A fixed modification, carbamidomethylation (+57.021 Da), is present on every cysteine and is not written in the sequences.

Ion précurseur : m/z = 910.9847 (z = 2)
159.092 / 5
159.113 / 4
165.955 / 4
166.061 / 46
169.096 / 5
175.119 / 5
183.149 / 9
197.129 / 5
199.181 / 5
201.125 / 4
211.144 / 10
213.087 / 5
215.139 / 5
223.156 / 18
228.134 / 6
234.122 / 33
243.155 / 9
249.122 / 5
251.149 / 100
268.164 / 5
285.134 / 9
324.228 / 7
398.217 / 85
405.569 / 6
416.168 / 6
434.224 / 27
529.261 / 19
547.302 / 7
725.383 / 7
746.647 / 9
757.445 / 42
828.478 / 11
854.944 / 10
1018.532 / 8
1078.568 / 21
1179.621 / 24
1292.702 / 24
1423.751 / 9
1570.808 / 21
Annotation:
ion	m/z
int. AP	169.096
int. PI-CO	183.149
int. LT-H2O	197.129
int. PI	211.144
int. LT	215.139
a2	223.156
b2	251.149
int. HF	285.134
int. PII	324.228
b3	398.217
y4	434.224
b4	529.261
y5	547.302
b6-H2O	725.383
y7	757.445
y8	828.478
y10	1078.568
y11	1179.621
y12	1292.702
y13	1423.751
y14	1570.808
Peptide: IHFMLTSYAPIISAEK
Chance of being right: 99%
Theoretical neutral mass: 1819.9542 Da | Bond coverage: 9 of 15 | Neutral mass: 1819.955 Da

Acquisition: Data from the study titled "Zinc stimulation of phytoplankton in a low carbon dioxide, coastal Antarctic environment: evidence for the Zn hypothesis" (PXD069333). Protease: trypsin. Instrument | Orbitrap Fusion.